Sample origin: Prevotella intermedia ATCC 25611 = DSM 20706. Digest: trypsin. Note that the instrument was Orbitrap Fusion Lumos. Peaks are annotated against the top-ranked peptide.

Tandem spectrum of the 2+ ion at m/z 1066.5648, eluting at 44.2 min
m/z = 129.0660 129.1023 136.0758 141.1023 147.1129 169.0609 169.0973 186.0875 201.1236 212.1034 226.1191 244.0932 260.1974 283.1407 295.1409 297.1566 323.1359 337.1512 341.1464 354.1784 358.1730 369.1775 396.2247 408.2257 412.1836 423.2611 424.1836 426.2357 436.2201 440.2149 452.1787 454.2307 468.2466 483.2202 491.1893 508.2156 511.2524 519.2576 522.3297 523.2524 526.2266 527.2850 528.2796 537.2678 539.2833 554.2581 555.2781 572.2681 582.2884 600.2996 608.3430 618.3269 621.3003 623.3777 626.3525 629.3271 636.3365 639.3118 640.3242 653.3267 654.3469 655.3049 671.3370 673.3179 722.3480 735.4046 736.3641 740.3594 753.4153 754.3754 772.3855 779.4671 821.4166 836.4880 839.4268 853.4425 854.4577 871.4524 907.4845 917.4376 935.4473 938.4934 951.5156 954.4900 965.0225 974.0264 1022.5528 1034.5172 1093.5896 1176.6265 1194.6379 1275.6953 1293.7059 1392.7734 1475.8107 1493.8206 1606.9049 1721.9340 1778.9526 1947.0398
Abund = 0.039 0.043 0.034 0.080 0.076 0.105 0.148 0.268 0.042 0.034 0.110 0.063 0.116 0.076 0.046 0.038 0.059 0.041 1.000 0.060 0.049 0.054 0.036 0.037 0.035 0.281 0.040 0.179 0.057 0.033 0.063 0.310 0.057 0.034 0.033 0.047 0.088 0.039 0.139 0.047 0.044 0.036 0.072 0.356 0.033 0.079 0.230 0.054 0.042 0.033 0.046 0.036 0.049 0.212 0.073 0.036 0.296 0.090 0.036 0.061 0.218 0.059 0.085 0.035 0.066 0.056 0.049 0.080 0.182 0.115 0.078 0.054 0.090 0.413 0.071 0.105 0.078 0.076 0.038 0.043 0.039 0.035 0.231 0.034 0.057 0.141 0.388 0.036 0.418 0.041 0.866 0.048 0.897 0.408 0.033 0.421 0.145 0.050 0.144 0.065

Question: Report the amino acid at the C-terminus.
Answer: Residue: lysine (K).

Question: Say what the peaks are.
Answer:
147.11  y1 +K
260.20  y2 +L
423.26  y3 +Y
522.33  y4 +V
623.38  y5 +T
779.47  y6 +K[Formyl]
836.49  y7 +G
951.52  y8 +D
1022.55  y9 +A
1093.59  y10 +A
1194.64  y11 +T
1293.71  y12 +V
1392.77  y13 +V
1493.82  y14 +T
1606.90  y15 +L
1721.93  y16 +D
1778.95  y17 +G
1947.04  y19 +PA
974.03  y19^2
186.09  b2 +GQ
283.14  b3 +P
354.18  b4 +A
526.23  b6 +GD
639.31  b7 +L
740.36  b8 +T
839.43  b9 +V
938.49  b10 +V
129.10  y1-18
1176.63  y11-18
1275.70  y12-18
1475.81  y14-18
965.02  y19-18^2
169.06  b2-17
337.15  b4-17
508.22  b6-18
621.30  b7-18
722.35  b8-18
821.42  b9-18
129.07  int. AG
141.10  int. PA-28
169.10  int. PA
201.12  int. TV
226.12  int. QP
244.09  int. AGD
297.16  int. QPA
341.15  int. PAGD
454.23  int. PAGDL
555.28  int. PAGDLT
136.08  immonium Y

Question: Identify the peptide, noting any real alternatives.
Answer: GQPAGDLTVVTAADGK[Formyl]TVYLK, probable, 90%

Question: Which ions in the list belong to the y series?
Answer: y1, y2, y3, y4, y5, y6, y7, y8, y9, y10, y11, y12, y13, y14, y15, y16, y17 and y19.

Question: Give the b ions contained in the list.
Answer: b2, b3, b4, b6, b7, b8, b9 and b10.

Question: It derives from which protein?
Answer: Beta-galactosidase (CTM59_04480, A0A1P8JML9), residues 69 to 89; number of other genes with the same peptide: 10.